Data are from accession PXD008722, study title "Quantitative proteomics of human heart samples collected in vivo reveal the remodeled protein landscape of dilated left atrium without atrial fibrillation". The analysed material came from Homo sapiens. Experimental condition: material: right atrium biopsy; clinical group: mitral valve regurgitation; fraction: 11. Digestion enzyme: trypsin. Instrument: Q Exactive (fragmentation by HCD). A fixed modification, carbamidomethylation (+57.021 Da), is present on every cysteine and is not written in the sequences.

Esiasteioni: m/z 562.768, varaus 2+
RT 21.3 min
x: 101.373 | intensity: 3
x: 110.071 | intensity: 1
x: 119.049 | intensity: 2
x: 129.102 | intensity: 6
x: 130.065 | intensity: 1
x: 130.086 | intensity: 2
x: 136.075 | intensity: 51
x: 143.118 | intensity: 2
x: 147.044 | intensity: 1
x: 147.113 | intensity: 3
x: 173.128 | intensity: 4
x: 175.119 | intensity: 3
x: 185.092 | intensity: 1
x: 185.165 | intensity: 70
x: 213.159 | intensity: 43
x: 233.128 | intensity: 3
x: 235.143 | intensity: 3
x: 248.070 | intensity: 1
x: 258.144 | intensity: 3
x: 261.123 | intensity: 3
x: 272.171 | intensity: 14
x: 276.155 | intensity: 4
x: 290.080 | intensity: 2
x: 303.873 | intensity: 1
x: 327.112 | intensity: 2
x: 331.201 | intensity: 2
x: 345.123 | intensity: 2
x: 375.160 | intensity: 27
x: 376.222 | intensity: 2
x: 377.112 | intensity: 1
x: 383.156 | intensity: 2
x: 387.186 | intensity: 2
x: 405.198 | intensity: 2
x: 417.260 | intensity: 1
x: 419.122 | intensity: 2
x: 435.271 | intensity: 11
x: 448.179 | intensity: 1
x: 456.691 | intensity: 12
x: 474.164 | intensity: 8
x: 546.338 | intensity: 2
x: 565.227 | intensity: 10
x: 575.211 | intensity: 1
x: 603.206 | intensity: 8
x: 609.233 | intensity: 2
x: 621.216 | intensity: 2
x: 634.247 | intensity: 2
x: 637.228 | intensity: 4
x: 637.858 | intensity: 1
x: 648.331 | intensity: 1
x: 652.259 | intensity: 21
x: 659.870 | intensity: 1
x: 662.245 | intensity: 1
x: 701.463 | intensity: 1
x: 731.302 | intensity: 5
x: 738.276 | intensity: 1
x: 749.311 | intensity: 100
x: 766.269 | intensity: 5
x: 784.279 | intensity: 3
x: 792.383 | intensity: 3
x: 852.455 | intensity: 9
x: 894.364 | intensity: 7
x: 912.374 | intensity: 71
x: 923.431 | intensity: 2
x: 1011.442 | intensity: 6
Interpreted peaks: 147.11 is y1 +K | 276.16 is y2 +E | 405.20 is y3 +E | 565.23 is y4 +C | 652.26 is y5 +S | 749.31 is y6 +P | 375.16 is y6++ | 912.37 is y7 +Y | 456.69 is y7++ | 1011.44 is y8 +V | 213.16 is b2 +LV | 376.22 is b3 +Y | 129.10 is y1-H2O | 130.09 is y1-NH3 | 258.14 is y2-H2O | 387.19 is y3-H2O | 634.25 is y5-H2O | 731.30 is y6-H2O | 894.36 is y7-H2O | 448.18 is y7-NH3++ | 185.17 is a2 | 185.09 is int. PS | 233.13 is int. YP-CO | 248.07 is int. SC | 261.12 is int. YP | 290.08 is int. CE | 327.11 is int. PSC-H2O | 345.12 is int. PSC | 377.11 is int. SCE | 419.12 is int. CEE | 474.16 is int. PSCE | 603.21 is int. PSCEE | 136.08 is Imm-Y
Likeliest peptide: LVYPSCEEK
Match probability: 0.99
Competing matches: none in contention
Elemental formula: C49H77N11O17S
Share of listed intensity explained: 84%
Cleavages seen: 8 of 8
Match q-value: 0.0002
Protein: Complement factor H-related protein 2 (CFHR2, P36980)
Protein positions: 262-270
Neutral mass: 1123.521 Da